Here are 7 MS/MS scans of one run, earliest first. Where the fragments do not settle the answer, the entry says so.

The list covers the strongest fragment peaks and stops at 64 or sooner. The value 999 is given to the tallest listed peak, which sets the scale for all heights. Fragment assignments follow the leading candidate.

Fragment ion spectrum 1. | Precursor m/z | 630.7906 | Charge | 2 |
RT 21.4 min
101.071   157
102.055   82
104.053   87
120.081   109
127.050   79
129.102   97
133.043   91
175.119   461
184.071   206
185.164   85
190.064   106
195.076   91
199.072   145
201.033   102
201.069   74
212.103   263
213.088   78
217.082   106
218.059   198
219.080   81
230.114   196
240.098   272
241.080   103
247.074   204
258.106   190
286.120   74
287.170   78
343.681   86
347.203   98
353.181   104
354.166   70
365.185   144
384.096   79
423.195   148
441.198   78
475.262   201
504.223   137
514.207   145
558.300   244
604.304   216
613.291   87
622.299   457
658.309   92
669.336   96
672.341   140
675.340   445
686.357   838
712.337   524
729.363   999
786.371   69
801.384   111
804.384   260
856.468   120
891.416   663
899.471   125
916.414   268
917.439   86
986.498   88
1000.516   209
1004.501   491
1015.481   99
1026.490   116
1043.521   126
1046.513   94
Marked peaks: 175.119 = y1 +R | 729.363 = y6 | 365.185 = y6++ | 899.471 = y8 +GL | 986.498 = y9 +S | 1043.521 = y10 +G | 218.059 = b2 +GC(cam) | 712.337 = y6-NH3 | 1026.490 = y10-NH3 | 514.207 = b6-H2O | 190.064 = a2 | 133.043 = immonium C(cam)
Sequences that fit:
1. GC(cam)GSGLPGK(carb)NDR (tentative, 40%)

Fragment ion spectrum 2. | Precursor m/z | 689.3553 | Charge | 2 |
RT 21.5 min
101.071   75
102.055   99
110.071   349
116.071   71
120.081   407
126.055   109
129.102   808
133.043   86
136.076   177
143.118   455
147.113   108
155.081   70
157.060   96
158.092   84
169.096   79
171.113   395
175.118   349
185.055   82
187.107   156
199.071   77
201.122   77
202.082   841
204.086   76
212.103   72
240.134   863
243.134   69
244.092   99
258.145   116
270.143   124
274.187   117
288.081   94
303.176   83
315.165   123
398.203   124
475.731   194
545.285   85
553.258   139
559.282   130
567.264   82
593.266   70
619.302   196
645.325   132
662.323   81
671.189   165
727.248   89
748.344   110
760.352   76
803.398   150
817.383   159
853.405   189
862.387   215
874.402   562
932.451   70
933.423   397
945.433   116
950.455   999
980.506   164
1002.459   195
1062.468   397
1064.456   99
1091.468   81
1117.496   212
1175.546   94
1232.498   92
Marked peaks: 398.203 = y3 +HIE | 853.405 = y7 | 950.455 = y8 +P | 475.731 = y8++ | 171.113 = b2 +AV | 980.506 = b9 | 559.282 = b10++ +H | 243.134 = y2-H2O | 932.451 = y8-H2O | 933.423 = y8-NH3 | 645.325 = y11-NH3++ | 143.118 = a2 | 553.258 = int. PPQTE | 593.266 = int. PQTEH | 101.071 = immonium Q | 102.055 = immonium E | 110.071 = immonium H
Sequences that fit:
1. AVEKPPQTEHIE (fair, 75%)

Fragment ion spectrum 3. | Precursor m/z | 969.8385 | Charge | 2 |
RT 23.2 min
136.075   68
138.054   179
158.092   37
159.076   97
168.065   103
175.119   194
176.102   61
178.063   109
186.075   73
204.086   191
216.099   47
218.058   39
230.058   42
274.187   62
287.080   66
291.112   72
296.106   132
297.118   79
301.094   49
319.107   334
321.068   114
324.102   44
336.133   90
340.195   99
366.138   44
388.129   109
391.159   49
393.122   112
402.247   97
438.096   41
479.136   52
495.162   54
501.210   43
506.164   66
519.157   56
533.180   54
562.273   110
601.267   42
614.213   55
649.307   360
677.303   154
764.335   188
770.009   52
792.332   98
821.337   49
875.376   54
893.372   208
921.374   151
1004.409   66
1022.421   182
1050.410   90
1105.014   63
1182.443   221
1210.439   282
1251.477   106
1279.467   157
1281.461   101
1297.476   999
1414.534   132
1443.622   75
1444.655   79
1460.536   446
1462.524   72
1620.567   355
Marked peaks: 175.119 = y1 +R | 274.187 = y2 +V | 402.247 = y3 +Q | 562.273 = y4 +C(cam) | 649.307 = y5 +S | 764.335 = y6 +D | 893.372 = y7 +E | 1022.421 = y8 +E | 1182.443 = y9 +C(cam) | 1297.476 = y10 +S(fo) | 1460.536 = y11 +Y | 1620.567 = y12 +C(cam) | 159.076 = b2 +TG | 319.107 = b3 +C(cam) | 479.136 = b4 +C(cam) | 158.092 = y1-NH3 | 875.376 = y7-H2O | 1004.409 = y8-H2O | 1279.467 = y10-H2O | 301.094 = b3-H2O | 291.112 = a3 | 218.058 = int. GC(cam) | 296.106 = int. C(cam)Y-CO | 321.068 = int. C(cam)C(cam) | 324.102 = int. C(cam)Y | 136.075 = immonium Y
Sequences that fit:
1. TGC(cam)C(cam)YS(fo)C(cam)EEDSC(cam)QVR (good, 90%)
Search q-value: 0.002
Taxon: Homo sapiens

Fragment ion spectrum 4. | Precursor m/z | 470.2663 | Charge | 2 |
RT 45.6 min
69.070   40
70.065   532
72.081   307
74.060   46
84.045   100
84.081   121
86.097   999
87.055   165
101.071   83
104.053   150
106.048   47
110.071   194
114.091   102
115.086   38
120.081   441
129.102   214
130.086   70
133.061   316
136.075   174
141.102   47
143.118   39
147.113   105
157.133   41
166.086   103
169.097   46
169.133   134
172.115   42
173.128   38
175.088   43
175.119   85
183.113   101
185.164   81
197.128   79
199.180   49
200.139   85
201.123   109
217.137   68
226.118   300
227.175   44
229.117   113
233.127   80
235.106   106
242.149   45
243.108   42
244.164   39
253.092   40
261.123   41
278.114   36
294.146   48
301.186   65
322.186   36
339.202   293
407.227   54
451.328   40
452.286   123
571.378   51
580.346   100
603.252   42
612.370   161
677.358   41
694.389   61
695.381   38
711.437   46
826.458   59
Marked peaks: 133.061 = y1 +N | 226.118 = b2 +PQ | 339.202 = b3 +L | 452.286 = b4 +L | 580.346 = b5 +Q | 694.389 = b6 +N | 229.117 = y2-NH3 | 677.358 = b6-NH3 | 70.065 = immonium P | 84.045 = immonium Q-NH3 | 86.097 = immonium L/I | 87.055 = immonium N | 101.071 = immonium Q
Sequences that fit:
1. PQLLQNIN (firm, 98%)
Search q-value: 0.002
Taxon: Homo sapiens

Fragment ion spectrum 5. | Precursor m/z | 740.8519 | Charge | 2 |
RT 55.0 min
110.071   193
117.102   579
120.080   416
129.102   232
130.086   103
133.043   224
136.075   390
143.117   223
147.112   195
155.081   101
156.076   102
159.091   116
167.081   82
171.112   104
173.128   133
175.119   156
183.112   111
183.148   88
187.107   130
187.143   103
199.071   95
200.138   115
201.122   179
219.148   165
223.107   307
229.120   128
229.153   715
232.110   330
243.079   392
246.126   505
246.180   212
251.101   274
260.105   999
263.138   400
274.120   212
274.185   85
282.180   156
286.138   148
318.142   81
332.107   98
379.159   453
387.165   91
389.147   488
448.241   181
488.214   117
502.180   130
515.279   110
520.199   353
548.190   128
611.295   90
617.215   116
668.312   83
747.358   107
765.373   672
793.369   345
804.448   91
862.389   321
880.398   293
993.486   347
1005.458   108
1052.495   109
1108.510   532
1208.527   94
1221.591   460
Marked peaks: 147.112 = y1 +K | 246.180 = y2 +V | 448.241 = y4 +SD | 611.295 = y5 +Y | 765.373 = y7 +PG | 880.398 = y8 +S(fo) | 993.486 = y9 +L | 1108.510 = y10 +D | 1221.591 = y11 +L | 260.105 = b2 +VC(cam) | 488.214 = b4 +LD | 129.102 = y1-H2O | 130.086 = y1-NH3 | 229.153 = y2-NH3 | 747.358 = y7-H2O | 862.389 = y8-H2O | 232.110 = a2 | 155.081 = int. PG | 223.107 = int. YS-CO | 246.126 = int. C(cam)L-CO | 251.101 = int. YS | 274.120 = int. C(cam)L | 318.142 = int. PGY | 389.147 = int. C(cam)LD | 520.199 = int. PGYSD | 133.043 = immonium C(cam) | 136.075 = immonium Y
Sequences that fit:
1. VC(cam)LDLS(fo)PGYSDVK (good, 90%)
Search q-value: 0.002
Taxon: Homo sapiens

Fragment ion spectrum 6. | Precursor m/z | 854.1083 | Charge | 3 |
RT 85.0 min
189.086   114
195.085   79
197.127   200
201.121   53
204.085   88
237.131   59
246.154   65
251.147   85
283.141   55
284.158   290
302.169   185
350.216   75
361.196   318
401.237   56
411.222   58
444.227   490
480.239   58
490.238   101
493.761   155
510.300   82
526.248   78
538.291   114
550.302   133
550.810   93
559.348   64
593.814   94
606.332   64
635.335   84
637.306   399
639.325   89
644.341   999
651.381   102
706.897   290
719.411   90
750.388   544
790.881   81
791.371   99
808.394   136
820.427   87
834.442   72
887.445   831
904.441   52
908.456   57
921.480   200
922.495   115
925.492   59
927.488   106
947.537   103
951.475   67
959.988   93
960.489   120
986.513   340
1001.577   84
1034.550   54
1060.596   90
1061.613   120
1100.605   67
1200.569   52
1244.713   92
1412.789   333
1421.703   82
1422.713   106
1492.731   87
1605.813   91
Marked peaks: 189.086 = b2 +TS | 302.169 = b3 +I | 401.237 = b4 +V | 538.291 = b5 +H | 651.381 = b6 +L | 927.488 = b8 +FE | 635.335 = b10++ +WR | 284.158 = b3-H2O | 510.300 = a5
Sequences that fit:
1. TSIVHLFEWRWVDIALEC(cam)ER via the M+1 peak (tentative, 45%)

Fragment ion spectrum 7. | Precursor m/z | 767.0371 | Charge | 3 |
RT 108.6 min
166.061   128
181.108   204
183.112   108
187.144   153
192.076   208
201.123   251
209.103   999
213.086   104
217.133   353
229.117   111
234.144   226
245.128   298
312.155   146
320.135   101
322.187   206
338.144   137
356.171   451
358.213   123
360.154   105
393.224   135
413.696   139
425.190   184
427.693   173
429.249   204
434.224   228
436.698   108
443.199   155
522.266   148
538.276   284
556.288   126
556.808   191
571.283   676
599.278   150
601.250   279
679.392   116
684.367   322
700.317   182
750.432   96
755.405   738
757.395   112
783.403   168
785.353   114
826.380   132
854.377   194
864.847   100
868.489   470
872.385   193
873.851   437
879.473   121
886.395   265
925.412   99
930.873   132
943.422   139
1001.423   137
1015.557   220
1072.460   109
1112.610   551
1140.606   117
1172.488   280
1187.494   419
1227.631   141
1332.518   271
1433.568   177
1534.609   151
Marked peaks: 234.144 = y2 +SK | 434.224 = y4 +AE | 571.283 = y5 +H | 684.367 = y6 +I | 755.405 = y7 +A | 868.489 = y8 +I | 1015.557 = y9 +F | 1112.610 = y10 +P | 556.808 = y10++ | 1227.631 = y11 +D | 209.103 = b2 +AH | 356.171 = b3 +F | 443.199 = b4 +S | 556.288 = b5 +I | 785.353 = b7 +S(fo)N | 872.385 = b8 +S | 436.698 = b8++ | 943.422 = b9 +A | 1072.460 = b10 +E | 1187.494 = b11 +D | 425.190 = b4-H2O | 538.276 = b5-H2O | 854.377 = b8-H2O | 427.693 = b8-H2O++ | 925.412 = b9-H2O | 181.108 = a2 | 183.112 = int. SI-H2O | 201.123 = int. SI | 213.086 = int. DP | 217.133 = int. PF-CO | 229.117 = int. IS(fo) | 245.128 = int. PF | 320.135 = int. HAE-H2O | 322.187 = int. AIH | 338.144 = int. HAE | 358.213 = int. PFI | 360.154 = int. DPF | 393.224 = int. AIHA | 429.249 = int. PFIA | 679.392 = int. PFIAIH
Sequences that fit:
1. AHFSIS(fo)NSAEDPFIAIHAESK (fair, 80%)
2. AHFSISNS(fo)AEDPFIAIHAESK (speculative, 5%)
The peaks do not settle the modification site.

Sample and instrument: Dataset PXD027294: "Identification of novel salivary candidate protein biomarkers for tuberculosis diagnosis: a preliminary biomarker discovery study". The material is from Homo sapiens. The sample: material: saliva. The peptides come from proteins digested with trypsin. Recorded with HCD fragmentation (instrument: Q Exactive).